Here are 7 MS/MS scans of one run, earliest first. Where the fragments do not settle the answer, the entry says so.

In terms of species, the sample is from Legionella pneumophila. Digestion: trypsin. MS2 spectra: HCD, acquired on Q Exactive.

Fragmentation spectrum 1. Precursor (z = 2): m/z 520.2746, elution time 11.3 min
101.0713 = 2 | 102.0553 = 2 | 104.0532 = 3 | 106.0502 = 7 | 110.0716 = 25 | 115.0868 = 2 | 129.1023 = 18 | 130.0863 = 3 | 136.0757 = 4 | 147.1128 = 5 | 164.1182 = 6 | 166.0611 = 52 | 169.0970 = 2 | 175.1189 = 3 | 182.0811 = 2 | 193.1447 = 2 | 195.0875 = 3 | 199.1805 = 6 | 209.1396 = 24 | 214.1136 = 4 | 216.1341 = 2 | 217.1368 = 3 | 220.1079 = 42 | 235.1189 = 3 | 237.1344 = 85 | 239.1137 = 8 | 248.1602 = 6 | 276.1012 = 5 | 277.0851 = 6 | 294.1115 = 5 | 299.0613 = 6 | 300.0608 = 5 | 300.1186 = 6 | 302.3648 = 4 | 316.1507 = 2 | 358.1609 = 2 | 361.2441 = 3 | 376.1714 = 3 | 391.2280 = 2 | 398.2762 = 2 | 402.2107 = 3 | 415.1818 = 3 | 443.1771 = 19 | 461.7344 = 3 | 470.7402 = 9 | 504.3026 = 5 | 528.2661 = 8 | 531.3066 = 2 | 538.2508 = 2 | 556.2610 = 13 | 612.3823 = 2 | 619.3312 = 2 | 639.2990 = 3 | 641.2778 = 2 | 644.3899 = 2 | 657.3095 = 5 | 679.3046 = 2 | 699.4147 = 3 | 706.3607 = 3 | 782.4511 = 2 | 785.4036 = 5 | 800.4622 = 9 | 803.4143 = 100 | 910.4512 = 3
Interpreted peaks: 147.1128 y1 +K, 248.1602 y2 +T, 361.2441 y3 +I, 504.3026 y4 +E[+14.0157], 619.3312 y5 +D, 706.3607 y6 +S, 803.4143 y7 +P, 402.2107 y7^2+, 470.7402 y8^2+ +H, 237.1344 b2 +VH, 679.3046 b6, 129.1023 y1-18, 130.0863 y1-17, 785.4036 y7-18, 461.7344 y8-18^2+, 209.1396 a2, 235.1189 internal HP, 300.1186 internal PSD, 443.1771 internal PSDE[+14.0157], 556.2610 internal PSDE[+14.0157]I, 657.3095 internal PSDE[+14.0157]IT, 110.0716 imm(H)
Ranking:
1. VHPSDE[+14.0157]ITK, 90%
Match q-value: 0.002
Neutral mass: 1038.535 Da

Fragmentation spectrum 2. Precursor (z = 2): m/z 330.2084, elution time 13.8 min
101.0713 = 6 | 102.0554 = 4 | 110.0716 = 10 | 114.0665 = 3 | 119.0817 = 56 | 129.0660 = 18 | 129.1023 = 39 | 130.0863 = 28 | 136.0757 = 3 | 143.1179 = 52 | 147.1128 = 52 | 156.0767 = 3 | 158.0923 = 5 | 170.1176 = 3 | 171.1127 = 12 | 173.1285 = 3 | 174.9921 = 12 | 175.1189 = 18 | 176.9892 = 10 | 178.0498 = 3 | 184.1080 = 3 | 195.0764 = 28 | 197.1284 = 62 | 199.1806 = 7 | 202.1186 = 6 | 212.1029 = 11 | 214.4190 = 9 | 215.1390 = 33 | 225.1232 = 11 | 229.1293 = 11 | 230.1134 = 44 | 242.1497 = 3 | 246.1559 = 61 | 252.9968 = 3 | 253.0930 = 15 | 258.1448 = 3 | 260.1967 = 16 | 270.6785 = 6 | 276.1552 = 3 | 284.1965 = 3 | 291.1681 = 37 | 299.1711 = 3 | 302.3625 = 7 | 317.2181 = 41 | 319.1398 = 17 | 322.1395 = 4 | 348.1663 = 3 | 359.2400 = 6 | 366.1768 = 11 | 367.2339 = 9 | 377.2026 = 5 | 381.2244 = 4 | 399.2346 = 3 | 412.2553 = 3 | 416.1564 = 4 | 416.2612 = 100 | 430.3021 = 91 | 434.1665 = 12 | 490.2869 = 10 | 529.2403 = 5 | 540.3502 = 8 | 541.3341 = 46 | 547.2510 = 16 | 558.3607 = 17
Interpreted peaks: 147.1128 y1 +K, 260.1967 y2 +I, 317.2181 y3 +G, 430.3021 y4 +L, 129.0660 b2 +AG, 230.1134 b3 +T, 129.1023 y1-18, 130.0863 y1-17, 212.1029 b3-18, 101.0713 a2, 202.1186 a3, 284.1965 internal LGI
Ranking:
1. AGTLGIK, 95%
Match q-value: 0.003
Neutral mass: 658.402 Da

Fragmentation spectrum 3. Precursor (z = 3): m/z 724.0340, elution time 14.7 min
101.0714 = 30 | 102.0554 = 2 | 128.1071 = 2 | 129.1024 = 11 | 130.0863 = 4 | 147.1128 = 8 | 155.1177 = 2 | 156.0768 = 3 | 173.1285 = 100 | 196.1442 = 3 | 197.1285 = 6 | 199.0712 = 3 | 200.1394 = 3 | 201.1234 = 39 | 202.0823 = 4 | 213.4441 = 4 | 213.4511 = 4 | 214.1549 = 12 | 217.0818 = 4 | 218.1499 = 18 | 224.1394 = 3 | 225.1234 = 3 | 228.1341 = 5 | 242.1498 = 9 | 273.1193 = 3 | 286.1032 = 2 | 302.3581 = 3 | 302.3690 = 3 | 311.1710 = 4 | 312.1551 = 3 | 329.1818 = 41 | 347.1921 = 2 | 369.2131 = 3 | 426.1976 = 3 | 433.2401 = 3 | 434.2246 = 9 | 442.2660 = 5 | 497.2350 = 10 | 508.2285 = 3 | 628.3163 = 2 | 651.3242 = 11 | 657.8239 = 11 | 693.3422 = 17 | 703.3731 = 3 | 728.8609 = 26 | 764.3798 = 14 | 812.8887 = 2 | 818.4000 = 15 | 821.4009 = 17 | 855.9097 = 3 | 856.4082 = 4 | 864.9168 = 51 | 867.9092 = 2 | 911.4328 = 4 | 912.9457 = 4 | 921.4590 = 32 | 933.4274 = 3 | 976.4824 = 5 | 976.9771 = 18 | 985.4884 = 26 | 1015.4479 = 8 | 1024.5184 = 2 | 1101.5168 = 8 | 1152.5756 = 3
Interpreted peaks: 147.1128 y1 +K, 218.1499 y2 +A, 433.2401 y4 +SQ, 703.3731 y7 +GNV, 818.4000 y8 +N[+0.9840], 933.4274 y9 +D, 1101.5168 y11 +PA, 657.8239 y13^2+ +GR, 693.3422 y14^2+ +A, 728.8609 y15^2+ +A, 764.3798 y16^2+ +A, 821.4009 y17^2+ +N, 864.9168 y18^2+ +S, 921.4590 y19^2+ +L, 985.4884 y20^2+ +Q, 201.1234 b2 +TV, 329.1818 b3 +Q, 442.2660 b4 +L, 912.9457 b19^2+, 976.9771 b20^2+ +Q, 129.1024 y1-18, 130.0863 y1-17, 200.1394 y2-18, 812.8887 y17-17^2+, 855.9097 y18-18^2+, 856.4082 y18-17^2+, 976.4824 y20-18^2+, 311.1710 b3-18, 312.1551 b3-17, 173.1285 a2, 202.0823 internal SN, 214.1549 internal QL-28, 228.1341 internal VQ, 242.1498 internal QL, 273.1193 internal SNA, 101.0714 imm(Q)
Ranking:
1. TVQLSNAAAGRPADN[+0.9840]GNVSQAK, 70%
2. TVQLSNAAAGRPADNGNVSQ[+0.9840]AK, 25%
Same sequence; the site is what is uncertain.
Neutral mass: 2169.080 Da

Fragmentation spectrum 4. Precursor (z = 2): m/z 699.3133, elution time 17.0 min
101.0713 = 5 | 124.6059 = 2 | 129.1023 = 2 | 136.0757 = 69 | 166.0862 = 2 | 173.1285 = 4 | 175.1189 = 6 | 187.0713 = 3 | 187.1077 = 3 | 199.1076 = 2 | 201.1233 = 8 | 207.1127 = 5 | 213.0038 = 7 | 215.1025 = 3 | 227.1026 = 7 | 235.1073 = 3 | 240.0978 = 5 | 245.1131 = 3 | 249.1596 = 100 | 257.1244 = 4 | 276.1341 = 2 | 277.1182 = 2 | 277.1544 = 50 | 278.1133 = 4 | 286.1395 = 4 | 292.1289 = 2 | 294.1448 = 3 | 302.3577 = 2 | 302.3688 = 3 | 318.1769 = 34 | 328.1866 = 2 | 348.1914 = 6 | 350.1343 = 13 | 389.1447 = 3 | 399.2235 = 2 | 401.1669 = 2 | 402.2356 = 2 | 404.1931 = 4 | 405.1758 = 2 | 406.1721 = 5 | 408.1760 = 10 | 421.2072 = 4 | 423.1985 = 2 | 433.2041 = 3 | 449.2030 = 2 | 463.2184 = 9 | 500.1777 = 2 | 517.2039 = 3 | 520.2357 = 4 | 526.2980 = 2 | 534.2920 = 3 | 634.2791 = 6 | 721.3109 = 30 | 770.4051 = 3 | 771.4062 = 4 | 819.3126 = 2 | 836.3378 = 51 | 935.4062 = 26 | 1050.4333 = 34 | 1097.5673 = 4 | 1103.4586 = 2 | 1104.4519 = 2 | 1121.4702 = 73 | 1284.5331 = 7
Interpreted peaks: 175.1189 y1 +R, 318.1769 y2 +E[+14.0157], 433.2041 y3 +D, 520.2357 y4 +S, 634.2791 y5 +N, 721.3109 y6 +S, 836.3378 y7 +D, 935.4062 y8 +V, 1050.4333 y9 +D, 1121.4702 y10 +A, 1284.5331 y11 +Y, 277.1544 b2 +LY, 348.1914 b3 +A, 463.2184 b4 +D, 819.3126 y7-17, 517.2039 y9-17^2+, 1103.4586 y10-18, 1104.4519 y10-17, 249.1596 a2, 187.0713 internal AD, 187.1077 internal DV-28, 207.1127 internal YA-28, 215.1025 internal DV, 235.1073 internal YA, 286.1395 internal ADV, 350.1343 internal YAD, 401.1669 internal ADVD, 449.2030 internal YADV, 136.0757 imm(Y)
Ranking:
1. LYADVDSNSDE[+14.0157]R, 90%
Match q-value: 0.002
Neutral mass: 1396.612 Da

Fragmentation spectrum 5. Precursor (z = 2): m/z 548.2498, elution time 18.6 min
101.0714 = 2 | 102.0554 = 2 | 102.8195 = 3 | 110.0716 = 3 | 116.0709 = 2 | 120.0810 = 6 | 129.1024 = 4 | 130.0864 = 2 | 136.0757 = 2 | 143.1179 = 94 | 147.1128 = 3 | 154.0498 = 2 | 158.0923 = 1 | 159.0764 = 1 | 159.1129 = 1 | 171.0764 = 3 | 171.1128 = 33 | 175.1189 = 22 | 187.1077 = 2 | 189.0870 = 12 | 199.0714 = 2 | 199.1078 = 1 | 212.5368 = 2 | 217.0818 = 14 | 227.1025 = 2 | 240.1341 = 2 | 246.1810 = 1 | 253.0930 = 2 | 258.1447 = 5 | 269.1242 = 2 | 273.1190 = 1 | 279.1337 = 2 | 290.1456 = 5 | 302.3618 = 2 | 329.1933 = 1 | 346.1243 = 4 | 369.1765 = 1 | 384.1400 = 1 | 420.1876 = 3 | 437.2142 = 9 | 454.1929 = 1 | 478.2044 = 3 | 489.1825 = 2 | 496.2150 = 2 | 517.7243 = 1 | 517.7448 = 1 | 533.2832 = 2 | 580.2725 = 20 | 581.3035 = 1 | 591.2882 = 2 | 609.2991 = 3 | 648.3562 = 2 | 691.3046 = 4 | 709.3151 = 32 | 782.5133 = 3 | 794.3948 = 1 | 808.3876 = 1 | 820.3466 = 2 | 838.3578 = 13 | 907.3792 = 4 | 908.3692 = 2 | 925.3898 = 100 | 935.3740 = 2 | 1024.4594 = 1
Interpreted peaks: 175.1189 y1 +R, 290.1456 y2 +D, 437.2142 y3 +F, 580.2725 y4 +E[+14.0157], 709.3151 y5 +E, 838.3578 y6 +E, 925.3898 y7 +S, 1024.4594 y8 +V, 171.1128 b2 +AV, 258.1447 b3 +S, 158.0923 y1-17, 273.1190 y2-17, 420.1876 y3-17, 691.3046 y5-18, 820.3466 y6-18, 907.3792 y7-18, 908.3692 y7-17, 454.1929 y7-18^2+, 240.1341 b3-18, 369.1765 b4-18, 143.1179 a2, 159.1129 internal VS-28, 187.1077 internal VS, 189.0870 internal SE-28, 199.0714 internal SE-18, 217.0818 internal SE, 346.1243 internal SEE, 489.1825 internal SEEE[+14.0157], 102.0554 imm(E), 120.0810 imm(F)
Ranking:
1. AVSEEE[+14.0157]FDR, 90%
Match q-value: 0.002
Neutral mass: 1094.485 Da

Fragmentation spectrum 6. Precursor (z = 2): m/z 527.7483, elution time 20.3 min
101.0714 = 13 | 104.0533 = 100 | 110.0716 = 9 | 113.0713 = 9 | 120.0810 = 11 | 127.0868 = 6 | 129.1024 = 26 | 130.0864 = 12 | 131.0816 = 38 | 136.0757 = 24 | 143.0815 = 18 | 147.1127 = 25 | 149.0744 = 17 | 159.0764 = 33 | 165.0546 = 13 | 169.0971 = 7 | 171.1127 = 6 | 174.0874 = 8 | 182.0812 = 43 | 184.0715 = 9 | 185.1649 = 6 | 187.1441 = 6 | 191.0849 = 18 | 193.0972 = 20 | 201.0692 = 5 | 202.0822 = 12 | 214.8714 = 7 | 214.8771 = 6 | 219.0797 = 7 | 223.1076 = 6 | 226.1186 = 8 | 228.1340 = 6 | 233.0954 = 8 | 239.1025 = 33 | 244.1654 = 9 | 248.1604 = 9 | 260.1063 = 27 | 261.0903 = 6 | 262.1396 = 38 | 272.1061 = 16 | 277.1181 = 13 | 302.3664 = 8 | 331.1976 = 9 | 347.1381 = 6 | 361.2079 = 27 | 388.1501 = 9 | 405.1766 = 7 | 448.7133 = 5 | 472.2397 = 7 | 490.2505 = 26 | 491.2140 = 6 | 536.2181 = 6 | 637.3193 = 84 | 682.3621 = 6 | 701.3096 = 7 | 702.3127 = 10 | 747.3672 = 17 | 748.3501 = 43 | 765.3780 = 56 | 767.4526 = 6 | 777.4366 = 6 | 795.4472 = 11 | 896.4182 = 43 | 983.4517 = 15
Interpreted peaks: 147.1127 y1 +K, 262.1396 y2 +D, 361.2079 y3 +V, 490.2505 y4 +E, 637.3193 y5 +F, 765.3780 y6 +Q, 896.4182 y7 +M, 448.7133 y7^2+, 983.4517 y8 +S, 159.0764 b2 +AS, 129.1024 y1-18, 130.0864 y1-17, 472.2397 y4-18, 747.3672 y6-18, 748.3501 y6-17, 272.1061 b3-18, 131.0816 a2, 191.0849 internal SM-28, 201.0692 internal SM-18, 219.0797 internal SM, 260.1063 internal MQ, 277.1181 internal FE, 347.1381 internal SMQ, 405.1766 internal QFE, 491.2140 internal FEVD, 536.2181 internal MQFE, 101.0714 imm(Q), 104.0533 imm(M), 120.0810 imm(F)
Ranking:
1. ASMQFEVDK, 99%
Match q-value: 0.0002
Neutral mass: 1053.482 Da

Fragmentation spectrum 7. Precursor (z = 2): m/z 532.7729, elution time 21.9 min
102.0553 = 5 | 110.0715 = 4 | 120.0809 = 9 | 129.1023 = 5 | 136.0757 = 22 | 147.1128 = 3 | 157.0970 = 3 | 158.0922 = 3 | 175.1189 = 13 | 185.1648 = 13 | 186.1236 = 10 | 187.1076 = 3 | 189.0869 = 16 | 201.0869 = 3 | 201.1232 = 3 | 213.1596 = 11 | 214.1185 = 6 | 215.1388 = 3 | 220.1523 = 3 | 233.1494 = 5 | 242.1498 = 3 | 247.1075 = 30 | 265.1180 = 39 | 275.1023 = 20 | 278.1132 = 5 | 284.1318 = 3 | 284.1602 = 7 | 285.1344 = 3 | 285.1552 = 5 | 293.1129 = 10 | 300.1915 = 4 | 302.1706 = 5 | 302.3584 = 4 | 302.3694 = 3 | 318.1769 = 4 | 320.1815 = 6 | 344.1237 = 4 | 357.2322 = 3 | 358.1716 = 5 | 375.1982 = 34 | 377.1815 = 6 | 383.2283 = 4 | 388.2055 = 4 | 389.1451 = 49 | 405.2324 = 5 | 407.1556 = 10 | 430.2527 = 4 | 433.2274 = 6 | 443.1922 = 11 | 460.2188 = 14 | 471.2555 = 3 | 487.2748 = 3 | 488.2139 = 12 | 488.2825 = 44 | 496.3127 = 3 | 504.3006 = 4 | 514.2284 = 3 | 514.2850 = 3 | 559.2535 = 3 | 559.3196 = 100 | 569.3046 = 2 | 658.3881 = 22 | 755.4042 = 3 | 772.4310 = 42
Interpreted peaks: 175.1189 y1 +R, 318.1769 y2 +E[+14.0157], 375.1982 y3 +G, 488.2825 y4 +L, 559.3196 y5 +A, 658.3881 y6 +V, 772.4310 y7 +N, 293.1129 b2 +EY, 407.1556 b3 +N, 158.0922 y1-17, 358.1716 y3-17, 471.2555 y4-17, 755.4042 y7-17, 275.1023 b2-18, 389.1451 b3-18, 488.2139 b4-18, 559.2535 b5-18, 102.0553 a1, 265.1180 a2, 186.1236 internal NV-28, 201.0869 internal GE[+14.0157], 214.1185 internal NV, 242.1498 internal ALG, 278.1132 internal YN, 285.1552 internal NVA, 377.1815 internal YNV, 136.0757 imm(Y)
Ranking:
1. EYNVALGE[+14.0157]R, 90%
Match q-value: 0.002
Neutral mass: 1063.531 Da